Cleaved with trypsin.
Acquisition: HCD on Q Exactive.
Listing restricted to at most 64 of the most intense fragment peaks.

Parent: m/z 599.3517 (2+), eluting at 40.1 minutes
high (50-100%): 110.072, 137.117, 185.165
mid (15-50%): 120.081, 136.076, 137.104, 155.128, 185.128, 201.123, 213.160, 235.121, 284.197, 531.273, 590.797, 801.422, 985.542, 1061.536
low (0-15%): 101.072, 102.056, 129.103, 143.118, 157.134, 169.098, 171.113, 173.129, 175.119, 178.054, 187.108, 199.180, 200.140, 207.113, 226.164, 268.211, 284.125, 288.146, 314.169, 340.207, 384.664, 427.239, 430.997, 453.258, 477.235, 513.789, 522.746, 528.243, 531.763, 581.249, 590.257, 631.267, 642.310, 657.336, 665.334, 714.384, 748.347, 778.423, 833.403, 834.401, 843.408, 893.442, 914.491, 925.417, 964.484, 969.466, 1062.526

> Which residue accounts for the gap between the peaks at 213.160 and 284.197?
A gap of 71.037 fits alanine (A), residue mass 71.037.

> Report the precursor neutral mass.
M = (m/z − 1.00728) × 2 = 1196.689 Da.

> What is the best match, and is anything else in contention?
IVALSSSLSNAK(+8.01) [99%]

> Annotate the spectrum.
137.117,y1-H2O
155.128,y1
185.165,a2
213.160,b2
226.164,y2
284.197,b3
340.207,y3
427.239,y4
714.384,y7
801.422,y8
985.542,y10